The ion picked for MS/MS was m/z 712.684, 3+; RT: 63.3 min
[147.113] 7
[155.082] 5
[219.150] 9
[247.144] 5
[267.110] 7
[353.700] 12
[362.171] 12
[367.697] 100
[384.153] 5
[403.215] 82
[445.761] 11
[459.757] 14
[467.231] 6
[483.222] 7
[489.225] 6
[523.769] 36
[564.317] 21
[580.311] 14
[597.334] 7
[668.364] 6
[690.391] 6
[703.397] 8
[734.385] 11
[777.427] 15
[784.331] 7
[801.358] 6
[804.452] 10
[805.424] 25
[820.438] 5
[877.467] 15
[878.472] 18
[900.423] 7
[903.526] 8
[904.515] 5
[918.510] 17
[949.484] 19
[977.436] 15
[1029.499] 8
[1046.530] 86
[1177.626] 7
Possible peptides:
* DMM[+15.9949]DKLVGAISKSDPGVSNR (confidence 35%)
* DM[+15.9949]MDKLVGAISKSDPGVSNR (confidence 25%)
Observed mass: 2135.030 Da
What each peak is for the leading candidate: 1046.530 = y10, 523.769 = y10²⁺, 580.311 = y11²⁺, 1029.499 = y10-NH3, 489.225 = b9²⁺

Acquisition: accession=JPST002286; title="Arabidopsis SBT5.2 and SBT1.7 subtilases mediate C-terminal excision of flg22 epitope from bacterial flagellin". Recorded for this sample: organism: Arabidopsis thaliana; strain: Columbia; material: submerged culture medium; genotype: wild type; medium: B5 liquid medium with 1% sucrose; extract: Lys-C/trypsin digest. Proteolysis was carried out with trypsin. Instrument and fragmentation method: Q Exactive, HCD.